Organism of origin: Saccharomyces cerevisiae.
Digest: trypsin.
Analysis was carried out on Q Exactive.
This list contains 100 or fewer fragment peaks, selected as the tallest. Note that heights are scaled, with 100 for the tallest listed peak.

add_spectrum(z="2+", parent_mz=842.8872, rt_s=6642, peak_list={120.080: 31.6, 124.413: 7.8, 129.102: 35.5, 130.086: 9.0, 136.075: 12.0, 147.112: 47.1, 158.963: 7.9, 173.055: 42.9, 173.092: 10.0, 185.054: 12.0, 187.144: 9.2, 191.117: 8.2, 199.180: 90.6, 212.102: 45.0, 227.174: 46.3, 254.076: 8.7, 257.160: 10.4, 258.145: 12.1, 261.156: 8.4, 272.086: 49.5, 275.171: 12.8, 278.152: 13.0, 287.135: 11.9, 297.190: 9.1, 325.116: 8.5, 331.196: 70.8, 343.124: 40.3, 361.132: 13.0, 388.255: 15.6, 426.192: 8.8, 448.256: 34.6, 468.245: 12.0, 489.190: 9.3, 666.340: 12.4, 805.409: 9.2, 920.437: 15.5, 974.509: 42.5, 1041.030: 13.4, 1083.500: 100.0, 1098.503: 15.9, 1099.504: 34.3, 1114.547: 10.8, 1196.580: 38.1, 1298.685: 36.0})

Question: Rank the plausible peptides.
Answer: DSSAQIYDDEIAVMK (prob. 0.99)

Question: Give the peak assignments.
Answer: 147.11: y1 | 278.15: y2 | 448.26: y4 | 805.41: y7 | 920.44: y8 | 1083.50: y9 | 1196.58: y10 | 361.13: b4 | 489.19: b5 | 129.10: y1-H2O | 130.09: y1-NH3 | 185.05: b2-H2O | 272.09: b3-H2O | 343.12: b4-H2O | 287.14: internal-SAQ | 136.08: imm Y

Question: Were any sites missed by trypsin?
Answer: None.

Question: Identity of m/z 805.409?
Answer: Assignment for m/z 805.409: y7, i.e. the last 7 residues (DEIAVMK), charge 1+.

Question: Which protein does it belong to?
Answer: Arrestin-related trafficking adapter 5 (ART5, P53244), residues 383 to 397.

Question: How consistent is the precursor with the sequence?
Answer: Theoretical m/z 842.8904; mass error -3.7 ppm.